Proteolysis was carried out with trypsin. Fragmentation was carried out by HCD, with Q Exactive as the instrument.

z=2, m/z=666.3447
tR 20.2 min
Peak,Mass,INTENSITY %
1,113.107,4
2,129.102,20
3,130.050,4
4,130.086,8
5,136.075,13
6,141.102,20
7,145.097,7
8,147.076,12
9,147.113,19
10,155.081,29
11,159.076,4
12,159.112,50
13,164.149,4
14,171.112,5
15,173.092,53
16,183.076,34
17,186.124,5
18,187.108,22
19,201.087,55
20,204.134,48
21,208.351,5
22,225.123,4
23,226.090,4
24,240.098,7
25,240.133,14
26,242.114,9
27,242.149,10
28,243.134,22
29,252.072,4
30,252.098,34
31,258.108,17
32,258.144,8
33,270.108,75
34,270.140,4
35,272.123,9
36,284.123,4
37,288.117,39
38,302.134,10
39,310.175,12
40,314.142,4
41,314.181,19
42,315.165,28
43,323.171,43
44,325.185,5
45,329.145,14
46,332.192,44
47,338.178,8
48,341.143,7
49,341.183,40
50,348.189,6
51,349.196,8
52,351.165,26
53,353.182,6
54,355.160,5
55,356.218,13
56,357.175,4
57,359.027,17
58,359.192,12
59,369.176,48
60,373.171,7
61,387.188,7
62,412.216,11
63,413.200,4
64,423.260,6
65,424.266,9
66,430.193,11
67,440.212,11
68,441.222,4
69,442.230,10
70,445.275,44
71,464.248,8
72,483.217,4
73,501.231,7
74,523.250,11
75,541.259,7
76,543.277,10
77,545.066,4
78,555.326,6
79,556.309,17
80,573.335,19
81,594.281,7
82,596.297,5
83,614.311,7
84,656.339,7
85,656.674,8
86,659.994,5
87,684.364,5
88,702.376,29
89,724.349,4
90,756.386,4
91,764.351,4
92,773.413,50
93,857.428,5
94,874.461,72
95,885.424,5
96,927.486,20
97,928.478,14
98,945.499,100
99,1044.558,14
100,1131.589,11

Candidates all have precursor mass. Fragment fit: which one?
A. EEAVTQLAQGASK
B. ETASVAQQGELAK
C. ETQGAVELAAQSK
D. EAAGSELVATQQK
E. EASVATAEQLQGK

Candidate E: EASVATAEQLQGK. How many b and y ions does each candidate match? 1 for A, 3 for B, 1 for C, 5 for D and 14 for E.

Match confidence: 0.99
Peaks accounted for:
147.11: y1
204.13: y2
332.19: y3
445.28: y4
573.34: y5
702.38: y6
773.41: y7
874.46: y8
945.50: y9
1044.56: y10
1131.59: y11
201.09: b2
288.12: b3
387.19: b4
129.10: y1-H2O
130.09: y1-NH3
186.12: y2-H2O
187.11: y2-NH3
314.18: y3-H2O
315.17: y3-NH3
556.31: y5-NH3
684.36: y6-H2O
756.39: y7-NH3
857.43: y8-NH3
927.49: y9-H2O
928.48: y9-NH3
464.25: y9-H2O^2+
183.08: b2-H2O
270.11: b3-H2O
369.18: b4-H2O
440.21: b5-H2O
541.26: b6-H2O
173.09: a2
359.19: a4
159.08: int AS
171.11: int VA
240.10: int EQ-H2O
240.13: int ASV-H2O
242.15: int QL
258.11: int EQ
258.14: int ASV
284.12: int TAE-H2O
302.13: int TAE
329.15: int AEQ
373.17: int ATAE
430.19: int TAEQ
442.23: int AEQL